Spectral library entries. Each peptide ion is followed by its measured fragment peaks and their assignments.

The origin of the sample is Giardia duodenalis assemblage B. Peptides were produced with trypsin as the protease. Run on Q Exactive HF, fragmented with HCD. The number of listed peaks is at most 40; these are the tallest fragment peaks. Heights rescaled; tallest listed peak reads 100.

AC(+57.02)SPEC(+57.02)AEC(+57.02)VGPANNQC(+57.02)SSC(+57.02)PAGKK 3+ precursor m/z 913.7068
- 204.080|20 "a2"
- 215.048|41
- 217.011|21
- 227.103|16 "int(PE)"
- 228.098|100
- 232.075|66 "b2"
- 296.124|21
- 319.106|37 "b3"
- 332.230|15 "y3"
- 387.133|26 "int(PEC(+57.02))"
- 500.318|48 "y5"
- 545.203|13 "b5"
- 587.212|23 "int(PEC(+57.02)AE)"
- 660.347|15 "y6"
- 747.251|14
- 759.843|26 "y14 2+"
- 779.836|15 "y15-NH3 2+"
- 788.354|63 "y15 2+"
- 807.672|39 "y22 3+"
- 830.679|15
- 834.424|22
- 836.681|17 "y23 3+"
- 837.887|19 "y16 2+"
- 846.309|15
- 917.898|27 "y17 2+"
- 933.346|15
- 982.422|23 "y18 2+"
- 994.443|32 "y9"
- 1017.945|23 "y19 2+"
- 1097.961|40 "y20 2+"
- 1122.509|14 "y10"
- 1162.470|14 "y21 2+"
- 1202.492|16 "y22-NH3 2+"
- 1211.007|92 "y22 2+"
- 1236.545|16 "y11"
- 1254.523|56 "y23 2+"
- 1350.589|14 "y12"
- 1518.682|23 "y14"
- 1558.660|14
- 1575.704|57 "y15"
Conf.: secure, 99%